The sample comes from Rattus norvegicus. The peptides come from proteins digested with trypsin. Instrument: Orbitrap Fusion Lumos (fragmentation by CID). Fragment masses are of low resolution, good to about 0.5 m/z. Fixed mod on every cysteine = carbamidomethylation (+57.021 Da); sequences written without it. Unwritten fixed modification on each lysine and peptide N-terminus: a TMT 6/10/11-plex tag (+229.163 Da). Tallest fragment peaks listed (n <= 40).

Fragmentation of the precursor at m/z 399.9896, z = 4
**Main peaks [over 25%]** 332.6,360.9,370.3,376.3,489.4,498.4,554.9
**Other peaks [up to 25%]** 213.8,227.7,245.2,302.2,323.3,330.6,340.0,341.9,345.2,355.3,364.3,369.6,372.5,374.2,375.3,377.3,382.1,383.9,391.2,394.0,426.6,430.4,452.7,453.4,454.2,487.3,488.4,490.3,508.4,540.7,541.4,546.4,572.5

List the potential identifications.
SHQRPCLLK
Match probability: 99%

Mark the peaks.
332.6 (b6+++); 360.9 (b4-H2O++); 376.3 (y1); 377.3 (y1 isotope); 454.2 (b2); 489.4 (y2); 490.3 (y2 isotope); 498.4 (b6++); 554.9 (b7++); 572.5 (y7++)

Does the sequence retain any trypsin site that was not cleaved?
No missed sites.